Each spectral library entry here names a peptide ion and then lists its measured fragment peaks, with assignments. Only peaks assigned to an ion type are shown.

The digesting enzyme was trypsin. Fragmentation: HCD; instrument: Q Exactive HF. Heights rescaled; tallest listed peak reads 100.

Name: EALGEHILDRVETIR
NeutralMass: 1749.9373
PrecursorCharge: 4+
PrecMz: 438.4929
peak_mz: [175.1188,201.1235,223.1558,227.1762,229.1179,251.1491,306.1198,324.1303,387.2342,417.9116,444.7484,479.9305,501.2890,517.6223,518.2980,557.8319,617.3664,626.3595,719.3941]
RelativeIntensity: [36,34,12,7,8,8,8,26,39,65,22,43,82,12,11,100,8,54,12]
ann: ["y1","internal LD-CO","internal HI-CO","internal IL","internal LD","internal HI","internal GEH-H2O","internal GEH","y6^2","y10^3","y7^2","y12^3","y8^2","y13^3","y4","y9^2","y5","y10^2","y12^2"]
Chance of being right: 99%

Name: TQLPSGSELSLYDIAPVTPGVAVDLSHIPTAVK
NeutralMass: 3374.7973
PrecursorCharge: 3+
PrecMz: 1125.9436
peak_mz: [254.1504,280.1653,298.1761,325.1872,329.1451,343.1974,369.2141,392.1806,458.1869,479.2132,515.3195,539.2814,571.2728,628.4023,752.4301,752.9316,765.4648,782.3641,800.3801,802.9532,852.4937,892.4890,901.0135,901.5157,913.4570,936.5400,965.5842,982.4912,1000.4935,1080.6052,1095.5693,1113.5745,1132.1094,1179.6711,1250.7139,1258.6458,1276.6554,1288.7020,1391.6770,1406.7932,1503.8529,1517.3173,1557.7839,1575.7963,1576.7916,1604.9082,1606.8671,1703.9688,1801.0262,1872.0645]
RelativeIntensity: [13,9,36,12,7,24,11,13,16,6,76,8,30,13,50,59,12,6,11,20,19,7,29,37,11,10,19,9,8,27,7,9,6,25,32,8,7,8,15,13,100,14,7,6,7,23,8,6,65,21]
ann: ["internal PGV","internal LPS-H2O","internal LPS","b3-H2O","internal PSGS","b3","internal APVT","internal LYD","internal PSGSE","internal SLYD","y5","internal PGVAVD","internal PSGSEL","y6","y15^2","y15^2 M+1","y7","b8-H2O","b8","y16^2","y8","y18-NH3^2","y18^2","y18^2 M+1","b9","y19^2","y9","b10-H2O","b10","y10","b11-H2O","b11","y22^2","y11","y12","b12-H2O","b12","y25^2","b13","y14","y15","y30^2","b15-H2O","b15","b15 M+1","y16","b32-NH3^2","y17","y18","y19"]
Chance of being right: 99%

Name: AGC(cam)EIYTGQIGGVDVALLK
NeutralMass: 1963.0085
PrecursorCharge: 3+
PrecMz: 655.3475
peak_mz: [136.0757,147.1129,157.0972,159.0766,171.1125,186.0882,218.0589,237.1241,247.1074,260.1978,265.1174,286.1404,287.1368,289.0961,290.0802,329.1438,347.1013,373.2801,418.1367,444.3203,503.2284,531.2205,543.3871,658.4131,814.5023,871.5248,984.6071]
RelativeIntensity: [36,8,4,6,4,8,5,7,4,6,7,7,7,16,6,7,5,15,18,16,6,15,10,35,27,100,21]
ann: ["imm. Y","y1","internal GV","internal TG","internal IG","internal GQ","internal GC(cam)","internal YT-CO","internal YT-H2O","y2","internal YT","internal DVA","internal TGQ","b3","internal C(cam)E","internal GGVD","internal GC(cam)E","y3","b4","y4","a5","b5","y5","y6","y8","y9","y10"]
Chance of being right: 99%

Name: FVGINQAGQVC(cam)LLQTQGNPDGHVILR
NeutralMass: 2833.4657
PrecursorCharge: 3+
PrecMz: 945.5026
peak_mz: [219.1494,247.1440,285.1567,288.2031,304.1647,401.2880,453.7640,500.3560,694.4363,906.5203,1015.5331,1020.5634,1053.0469,1077.5747,1088.5571,1188.6058,1209.6246,1288.6633,1289.6582,1306.7052,1434.7377,1435.7299,1547.8198]
RelativeIntensity: [54,32,8,13,62,33,15,15,72,100,14,14,21,58,12,14,13,12,26,53,40,45,12]
ann: ["a2","b2","internal GIN","y2","b3","y3","y8^2","y4","y6","y8","y18-H2O^2","y9","y19^2","y10","y20^2","y11-NH3","y22^2","y12-H2O","y12-NH3","y12","y13","y13 M+1","y14"]
Chance of being right: 90%

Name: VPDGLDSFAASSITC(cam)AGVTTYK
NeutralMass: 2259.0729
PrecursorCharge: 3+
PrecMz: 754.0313
peak_mz: [173.1285,185.0924,197.1284,201.1230,204.0800,213.0866,215.1395,228.1345,232.0741,262.0855,270.1079,284.1608,289.0953,302.1713,310.1754,326.1700,383.1927,411.2246,498.2188,512.2722,585.2546,597.2867,611.3386,666.3077,668.3622,684.3212,739.3998,813.3749,831.3866,882.4127,884.4175,899.4269,902.4244,955.4485,982.4700,1000.4762,1042.4805,1113.5500,1129.5157,1147.5269,1200.5873,1287.6294]
RelativeIntensity: [10,5,8,8,3,7,5,6,6,7,6,3,6,5,21,7,10,19,28,42,3,8,7,6,52,14,55,11,34,7,8,59,59,3,6,100,14,18,28,6,11,6]
ann: ["internal SI-CO","internal PD-CO","b2","internal SI","internal C(cam)A-CO","internal PD","internal IT","internal AGV","internal C(cam)A","internal TC(cam)","internal PDG","a3","internal C(cam)AG","internal SIT","y2","y6-NH3^2","internal PDGL","y3","internal PDGLD","y4","internal PDGLDS","b6","y5","b7-H2O","y6","b7","y7","b8-H2O","b8","y8-NH3","b9-H2O","y8","b9","b10-H2O","y9-H2O","y9","b11-H2O","y10","b12-H2O","b12","y11","y12"]
Chance of being right: 95%